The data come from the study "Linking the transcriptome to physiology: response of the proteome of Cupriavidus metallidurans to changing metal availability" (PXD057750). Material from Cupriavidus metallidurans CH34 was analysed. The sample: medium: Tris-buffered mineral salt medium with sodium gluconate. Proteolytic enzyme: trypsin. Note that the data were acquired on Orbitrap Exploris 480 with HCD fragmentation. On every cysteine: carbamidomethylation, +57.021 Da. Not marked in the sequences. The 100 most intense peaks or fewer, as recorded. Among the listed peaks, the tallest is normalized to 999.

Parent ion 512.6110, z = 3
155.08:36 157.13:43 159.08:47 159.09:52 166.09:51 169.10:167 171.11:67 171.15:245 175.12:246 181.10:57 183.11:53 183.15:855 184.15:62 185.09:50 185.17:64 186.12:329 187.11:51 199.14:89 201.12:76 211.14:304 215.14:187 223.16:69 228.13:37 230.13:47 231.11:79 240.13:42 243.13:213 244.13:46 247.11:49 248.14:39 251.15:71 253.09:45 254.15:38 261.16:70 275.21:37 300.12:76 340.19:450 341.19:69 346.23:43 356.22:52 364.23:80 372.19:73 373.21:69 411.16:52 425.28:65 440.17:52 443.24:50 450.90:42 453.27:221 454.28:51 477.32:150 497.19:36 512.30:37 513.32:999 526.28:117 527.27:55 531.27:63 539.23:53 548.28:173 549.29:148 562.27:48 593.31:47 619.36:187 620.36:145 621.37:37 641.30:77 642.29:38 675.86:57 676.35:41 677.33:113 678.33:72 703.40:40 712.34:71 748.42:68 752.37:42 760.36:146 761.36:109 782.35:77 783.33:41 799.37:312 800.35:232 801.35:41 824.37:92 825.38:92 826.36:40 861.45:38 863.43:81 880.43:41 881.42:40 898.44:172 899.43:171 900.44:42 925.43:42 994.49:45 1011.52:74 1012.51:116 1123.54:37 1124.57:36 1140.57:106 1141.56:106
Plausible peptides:
  GKPIELVSADHQNK (99%)
Modified residues: none
Elemental formula: C66H110N20O22
Precursor error: +0.5 ppm
Share of listed intensity explained: 27%
Organism: Cupriavidus metallidurans
Observed mass: 1534.811 Da
Cleavage: one end was not made by the enzyme
Fragment annotation: b2-NH3 169.10, b2 186.12, y2-NH3 244.13, b5-H2O(2+) 254.15, y2 261.16, int(PIE) 340.19, int(PIE) iso1 341.19, int(IEL) 356.22, y3-NH3 372.19, int(PIEL) 453.27, int(PIEL) iso1 454.28, y4 526.28, y10-NH3(2+) 562.27, b6-NH3 621.37, y5 641.30, y12(2+) 675.86, y6 712.34, y7-NH3 782.35, y7 799.37, y8-H2O 880.43, y8-NH3 881.42, y8 898.44, y9-NH3 994.49, y9 1011.52, y10-NH3 1123.54, y10 1140.57